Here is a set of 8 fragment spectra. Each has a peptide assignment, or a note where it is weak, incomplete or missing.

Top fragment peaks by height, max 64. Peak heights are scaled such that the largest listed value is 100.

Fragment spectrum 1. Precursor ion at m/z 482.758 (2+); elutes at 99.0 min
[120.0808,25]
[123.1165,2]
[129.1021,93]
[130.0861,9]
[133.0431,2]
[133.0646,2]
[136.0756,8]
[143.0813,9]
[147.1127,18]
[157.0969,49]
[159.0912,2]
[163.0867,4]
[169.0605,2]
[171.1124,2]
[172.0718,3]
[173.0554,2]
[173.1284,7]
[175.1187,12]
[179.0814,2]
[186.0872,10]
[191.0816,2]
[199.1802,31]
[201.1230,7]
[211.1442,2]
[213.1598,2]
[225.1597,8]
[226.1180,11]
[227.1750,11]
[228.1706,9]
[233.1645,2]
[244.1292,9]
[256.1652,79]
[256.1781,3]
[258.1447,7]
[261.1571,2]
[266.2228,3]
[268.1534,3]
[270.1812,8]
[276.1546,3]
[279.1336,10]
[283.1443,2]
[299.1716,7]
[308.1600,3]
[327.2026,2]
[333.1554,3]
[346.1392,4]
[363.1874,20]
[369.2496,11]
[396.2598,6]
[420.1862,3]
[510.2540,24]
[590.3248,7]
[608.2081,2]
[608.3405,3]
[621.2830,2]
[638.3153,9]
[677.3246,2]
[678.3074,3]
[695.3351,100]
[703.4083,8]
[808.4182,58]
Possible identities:
#1 [Carbamyl]-LLGQFSEK (confidence 85%)
#2 other (confidence 15%)
PTMs: carbamylation on the N-terminus | Species: Homo sapiens | Measured neutral mass: 963.501 Da
Annotated peaks:
- 120.0808: imm(F)
- 129.1021: a1
- 130.0861: y1-NH3
- 147.1127: y1
- 157.0969: b1
- 171.1124: internal LG
- 186.0872: internal GQ
- 258.1447: y2-H2O
- 270.1812: b2
- 276.1546: y2
- 299.1716: internal LGQ
- 327.2026: b3
- 333.1554: internal GQF
- 363.1874: y3
- 420.1862: internal GQFS
- 510.2540: y4
- 621.2830: y5-NH3
- 638.3153: y5
- 677.3246: y6-H2O
- 678.3074: y6-NH3
- 695.3351: y6
- 808.4182: y7

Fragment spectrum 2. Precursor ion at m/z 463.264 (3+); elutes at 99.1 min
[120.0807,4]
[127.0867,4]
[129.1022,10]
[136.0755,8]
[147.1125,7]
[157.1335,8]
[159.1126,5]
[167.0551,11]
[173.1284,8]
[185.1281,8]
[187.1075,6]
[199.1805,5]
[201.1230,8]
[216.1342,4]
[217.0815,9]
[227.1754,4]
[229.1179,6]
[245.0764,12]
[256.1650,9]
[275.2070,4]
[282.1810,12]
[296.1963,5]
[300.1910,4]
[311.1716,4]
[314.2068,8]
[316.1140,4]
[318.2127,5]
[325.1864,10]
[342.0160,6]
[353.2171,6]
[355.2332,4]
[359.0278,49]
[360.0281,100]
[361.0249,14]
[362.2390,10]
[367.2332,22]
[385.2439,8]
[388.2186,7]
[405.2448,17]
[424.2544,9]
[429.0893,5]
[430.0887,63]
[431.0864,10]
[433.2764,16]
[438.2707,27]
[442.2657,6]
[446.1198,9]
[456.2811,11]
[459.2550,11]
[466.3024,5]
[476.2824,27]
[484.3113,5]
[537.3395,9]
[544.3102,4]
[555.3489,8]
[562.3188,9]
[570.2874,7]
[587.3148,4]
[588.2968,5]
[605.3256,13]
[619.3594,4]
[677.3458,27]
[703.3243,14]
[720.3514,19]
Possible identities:
#1 VSILAAIDEASK[Carbamyl]K (confidence 90%)
PTMs: carbamylation on K12 | Species: Bos taurus | Measured neutral mass: 1386.770 Da
Annotated peaks:
- 129.1022: y1-H2O
- 147.1125: y1
- 159.1126: a2
- 187.1075: b2
- 256.1650: internal LAA
- 282.1810: b3-H2O
- 296.1963: internal SIL-H2O
- 300.1910: b3
- 314.2068: internal SIL
- 316.1140: internal DEA
- 318.2127: y2
- 385.2439: internal SILA
- 388.2186: y3-NH3
- 405.2448: y3
- 459.2550: y4-NH3
- 466.3024: b5-H2O
- 476.2824: y4
- 484.3113: b5
- 537.3395: b6-H2O
- 555.3489: b6
- 587.3148: y5-H2O
- 588.2968: y5-NH3
- 605.3256: y5
- 703.3243: y6-NH3
- 720.3514: y6

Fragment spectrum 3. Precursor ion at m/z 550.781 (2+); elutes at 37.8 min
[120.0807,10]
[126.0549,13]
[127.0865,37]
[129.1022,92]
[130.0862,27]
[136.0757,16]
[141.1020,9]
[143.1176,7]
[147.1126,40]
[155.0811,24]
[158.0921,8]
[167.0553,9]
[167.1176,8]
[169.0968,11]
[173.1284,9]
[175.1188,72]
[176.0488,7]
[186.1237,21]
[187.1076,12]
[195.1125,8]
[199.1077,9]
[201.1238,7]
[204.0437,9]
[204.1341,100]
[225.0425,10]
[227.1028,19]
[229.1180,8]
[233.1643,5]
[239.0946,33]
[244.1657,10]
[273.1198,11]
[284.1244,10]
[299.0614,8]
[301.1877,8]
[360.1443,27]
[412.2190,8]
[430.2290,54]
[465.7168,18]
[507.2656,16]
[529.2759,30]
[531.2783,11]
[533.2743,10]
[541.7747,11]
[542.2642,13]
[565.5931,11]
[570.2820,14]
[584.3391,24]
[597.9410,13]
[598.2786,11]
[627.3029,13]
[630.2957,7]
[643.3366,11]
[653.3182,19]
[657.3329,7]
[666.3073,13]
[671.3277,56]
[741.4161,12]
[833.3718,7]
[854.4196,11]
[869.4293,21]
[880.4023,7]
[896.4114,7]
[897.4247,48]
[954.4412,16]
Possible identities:
#1 [Carbamyl]-C[Carbamidomethyl]RPLTPEGK (confidence 90%)
PTMs: carbamylation on the N-terminus and carbamidomethylation on C1 | Species: Homo sapiens | Measured neutral mass: 1099.547 Da
Annotated peaks:
- 129.1022: y1-H2O
- 130.0862: y1-NH3
- 147.1126: y1
- 176.0488: a1
- 186.1237: y2-H2O
- 187.1076: y2-NH3
- 199.1077: internal TP
- 204.0437: b1
- 204.1341: y2
- 227.1028: internal PE
- 284.1244: internal PEG
- 360.1443: b2
- 412.2190: y4-H2O
- 430.2290: y4
- 531.2783: y5
- 541.7747: prec-H2O^2+
- 542.2642: prec-NH3^2+
- 570.2820: b4
- 643.3366: a5
- 653.3182: b5-H2O
- 671.3277: b5
- 741.4161: y7
- 869.4293: a7
- 880.4023: b7-NH3
- 897.4247: b7
- 954.4412: b8

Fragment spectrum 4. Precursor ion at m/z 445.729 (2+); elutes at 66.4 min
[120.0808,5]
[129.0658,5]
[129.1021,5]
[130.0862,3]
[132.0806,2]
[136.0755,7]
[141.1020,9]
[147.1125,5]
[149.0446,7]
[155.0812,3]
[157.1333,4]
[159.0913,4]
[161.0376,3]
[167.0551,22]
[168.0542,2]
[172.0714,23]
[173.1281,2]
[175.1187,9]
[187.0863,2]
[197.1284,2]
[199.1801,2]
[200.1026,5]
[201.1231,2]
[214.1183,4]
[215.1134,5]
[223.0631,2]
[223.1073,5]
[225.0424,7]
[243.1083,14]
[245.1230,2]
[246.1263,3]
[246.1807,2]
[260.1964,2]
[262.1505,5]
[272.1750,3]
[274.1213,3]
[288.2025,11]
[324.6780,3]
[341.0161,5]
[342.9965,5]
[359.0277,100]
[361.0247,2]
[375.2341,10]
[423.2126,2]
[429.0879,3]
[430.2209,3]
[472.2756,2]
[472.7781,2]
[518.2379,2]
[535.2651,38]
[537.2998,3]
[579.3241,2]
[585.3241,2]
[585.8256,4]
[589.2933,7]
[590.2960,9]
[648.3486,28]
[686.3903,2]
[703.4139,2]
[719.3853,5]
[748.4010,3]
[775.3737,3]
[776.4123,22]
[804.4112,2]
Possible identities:
#1 [Carbamyl]-AGALC[Carbamidomethyl]LSR (confidence 85%)
#2 other (confidence 15%)
PTMs: carbamylation on the N-terminus and carbamidomethylation on C5 | Species: Bos taurus | Measured neutral mass: 889.443 Da
Annotated peaks:
- 172.0714: b2
- 175.1187: y1
- 215.1134: a3
- 243.1083: b3
- 245.1230: y2-NH3
- 262.1505: y2
- 324.6780: y5^2+
- 375.2341: y3
- 518.2379: y4-NH3
- 535.2651: y4
- 648.3486: y5
- 719.3853: y6
- 776.4123: y7

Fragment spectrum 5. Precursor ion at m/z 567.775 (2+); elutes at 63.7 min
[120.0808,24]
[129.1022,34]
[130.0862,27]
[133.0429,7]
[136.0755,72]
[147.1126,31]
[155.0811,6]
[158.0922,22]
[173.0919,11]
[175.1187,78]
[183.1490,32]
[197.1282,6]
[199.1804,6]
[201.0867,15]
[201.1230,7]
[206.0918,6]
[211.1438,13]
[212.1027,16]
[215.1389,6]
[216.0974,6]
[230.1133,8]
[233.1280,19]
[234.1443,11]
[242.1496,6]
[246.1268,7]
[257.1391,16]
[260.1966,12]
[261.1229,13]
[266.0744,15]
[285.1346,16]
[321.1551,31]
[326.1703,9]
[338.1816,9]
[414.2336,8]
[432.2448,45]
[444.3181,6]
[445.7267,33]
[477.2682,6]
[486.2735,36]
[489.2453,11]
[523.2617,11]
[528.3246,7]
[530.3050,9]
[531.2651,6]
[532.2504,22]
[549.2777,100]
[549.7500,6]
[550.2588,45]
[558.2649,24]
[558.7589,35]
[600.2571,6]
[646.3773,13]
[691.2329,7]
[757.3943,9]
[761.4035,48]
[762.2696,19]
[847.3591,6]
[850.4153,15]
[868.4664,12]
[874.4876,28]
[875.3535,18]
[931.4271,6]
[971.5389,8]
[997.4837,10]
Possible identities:
#1 HFMC[Carbamidomethyl]DALIK (confidence 99%)
PTMs: carbamidomethylation on C4 | Species: Homo sapiens | Measured neutral mass: 1133.535 Da
Annotated peaks:
- 120.0808: imm(F)
- 129.1022: y1-H2O
- 130.0862: y1-NH3
- 133.0429: imm(C(cam))
- 147.1126: y1
- 257.1391: a2
- 260.1966: y2
- 285.1346: b2
- 444.3181: y4
- 691.2329: b5
- 762.2696: b6
- 847.3591: a7
- 850.4153: y7
- 875.3535: b7
- 997.4837: y8

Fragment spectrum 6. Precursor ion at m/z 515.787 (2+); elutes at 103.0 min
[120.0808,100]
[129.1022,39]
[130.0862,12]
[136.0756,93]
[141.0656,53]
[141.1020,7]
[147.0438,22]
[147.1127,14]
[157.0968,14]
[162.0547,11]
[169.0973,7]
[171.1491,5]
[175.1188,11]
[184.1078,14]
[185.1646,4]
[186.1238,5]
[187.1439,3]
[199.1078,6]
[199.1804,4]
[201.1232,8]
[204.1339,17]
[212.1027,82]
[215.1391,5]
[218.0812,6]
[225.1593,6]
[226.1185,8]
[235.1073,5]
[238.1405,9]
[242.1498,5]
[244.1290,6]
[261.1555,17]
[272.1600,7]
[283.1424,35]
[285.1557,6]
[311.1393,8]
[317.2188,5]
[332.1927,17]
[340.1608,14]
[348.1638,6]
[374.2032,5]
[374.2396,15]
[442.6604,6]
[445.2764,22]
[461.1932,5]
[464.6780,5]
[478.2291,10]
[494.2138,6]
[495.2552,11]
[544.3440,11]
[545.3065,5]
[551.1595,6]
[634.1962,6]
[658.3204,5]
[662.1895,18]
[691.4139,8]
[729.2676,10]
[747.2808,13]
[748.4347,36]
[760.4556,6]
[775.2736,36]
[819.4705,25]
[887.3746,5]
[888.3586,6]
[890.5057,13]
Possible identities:
#1 [Carbamyl]-ISLERQNK (confidence 40%)
#2 other (confidence 60%)
Measured neutral mass: 1029.559 Da
Annotated peaks:
- 129.1022: a1
- 130.0862: y1-NH3
- 147.1127: y1
- 157.0968: b1
- 226.1185: b2-H2O
- 244.1290: b2
- 261.1555: y2

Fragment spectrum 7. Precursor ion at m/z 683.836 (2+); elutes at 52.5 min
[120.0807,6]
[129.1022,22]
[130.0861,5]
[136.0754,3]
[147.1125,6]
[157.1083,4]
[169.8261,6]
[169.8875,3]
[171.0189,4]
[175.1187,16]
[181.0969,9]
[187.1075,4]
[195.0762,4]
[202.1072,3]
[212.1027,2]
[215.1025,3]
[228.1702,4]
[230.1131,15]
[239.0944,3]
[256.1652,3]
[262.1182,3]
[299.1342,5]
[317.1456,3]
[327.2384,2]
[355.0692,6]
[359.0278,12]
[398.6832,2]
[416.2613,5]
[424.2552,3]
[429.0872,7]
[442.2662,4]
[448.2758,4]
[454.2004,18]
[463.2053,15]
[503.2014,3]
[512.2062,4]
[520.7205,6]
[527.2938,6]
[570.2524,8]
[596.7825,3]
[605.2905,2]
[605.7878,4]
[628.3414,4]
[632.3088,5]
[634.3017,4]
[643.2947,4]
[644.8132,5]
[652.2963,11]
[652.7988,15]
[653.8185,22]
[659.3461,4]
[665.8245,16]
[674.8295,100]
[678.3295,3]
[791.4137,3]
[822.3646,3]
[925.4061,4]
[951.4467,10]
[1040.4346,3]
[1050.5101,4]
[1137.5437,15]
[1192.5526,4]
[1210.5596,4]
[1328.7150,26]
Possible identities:
#1 VKVDEVGGEALGR with a calcium ion in place of two protons (+37.947 Da) (unlocalised) (confidence 90%)
Measured neutral mass: 1365.657 Da
Annotated peaks:
- 157.1083: y1-H2O
- 175.1187: y1
- 187.1075: internal VD-CO
- 215.1025: internal VD
- 228.1702: b2
- 327.2384: b3
- 416.2613: y4
- 424.2552: b4-H2O
- 442.2662: b4
- 454.2004: y9-H2O^2+
- 463.2053: y9^2+
- 512.2062: y10-NH3^2+
- 520.7205: y10^2+
- 527.2938: y5-H2O
- 570.2524: y11^2+
- 596.7825: b12^2+
- 634.3017: y12^2+
- 659.3461: y7
- 674.8295: prec-H2O^2+
- 822.3646: b8
- 925.4061: y9
- 1040.4346: y10
- 1192.5526: b12

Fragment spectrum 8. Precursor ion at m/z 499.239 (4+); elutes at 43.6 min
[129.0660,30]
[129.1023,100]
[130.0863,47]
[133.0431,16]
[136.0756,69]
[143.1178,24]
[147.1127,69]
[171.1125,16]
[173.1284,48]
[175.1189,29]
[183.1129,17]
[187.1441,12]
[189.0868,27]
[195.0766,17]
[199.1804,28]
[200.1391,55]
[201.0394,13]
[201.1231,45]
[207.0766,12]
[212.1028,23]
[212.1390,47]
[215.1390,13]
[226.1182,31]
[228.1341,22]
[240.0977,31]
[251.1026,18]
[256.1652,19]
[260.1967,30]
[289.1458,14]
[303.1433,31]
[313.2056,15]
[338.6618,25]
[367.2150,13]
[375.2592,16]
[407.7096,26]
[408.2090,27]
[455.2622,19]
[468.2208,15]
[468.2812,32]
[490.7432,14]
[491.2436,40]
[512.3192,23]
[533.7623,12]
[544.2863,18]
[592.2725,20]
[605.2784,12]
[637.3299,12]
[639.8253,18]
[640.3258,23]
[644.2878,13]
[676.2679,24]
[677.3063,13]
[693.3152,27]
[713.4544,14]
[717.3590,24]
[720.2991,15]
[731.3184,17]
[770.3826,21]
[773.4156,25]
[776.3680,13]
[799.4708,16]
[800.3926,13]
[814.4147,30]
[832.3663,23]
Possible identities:
#1 QQTQHAVEGDC[Carbamidomethyl]DIH[Oxidation]VLK (confidence 35%)
#2 other (confidence 65%)
Measured neutral mass: 1992.927 Da
Annotated peaks:
- 129.1023: y1-H2O
- 130.0863: y1-NH3
- 133.0431: imm(C(cam))
- 147.1127: y1
- 240.0977: b2-NH3
- 260.1967: y2
- 303.1433: b5-H2O^2+
- 313.2056: y5^2+
- 338.6618: b6-H2O^2+
- 468.2208: b4-H2O
- 512.3192: y4
- 592.2725: y10-H2O^2+
- 605.2784: b5-H2O
- 676.2679: b12-H2O^2+
- 677.3063: b6-NH3
- 776.3680: b7-NH3

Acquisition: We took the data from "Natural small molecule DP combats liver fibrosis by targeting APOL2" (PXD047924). The sample was obtained from Homo sapiens. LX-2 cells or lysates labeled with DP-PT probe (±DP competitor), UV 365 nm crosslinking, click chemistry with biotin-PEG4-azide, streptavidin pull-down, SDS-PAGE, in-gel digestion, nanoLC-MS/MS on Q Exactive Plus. The sample: strain: LX-2; material: hepatic stellate cells (live-cell labeling); comparison: 20 µM DP-PT probe versus 20 µM DP-PT probe plus 100 µM DP. Protease: trypsin. Which fragmentation method? HCD.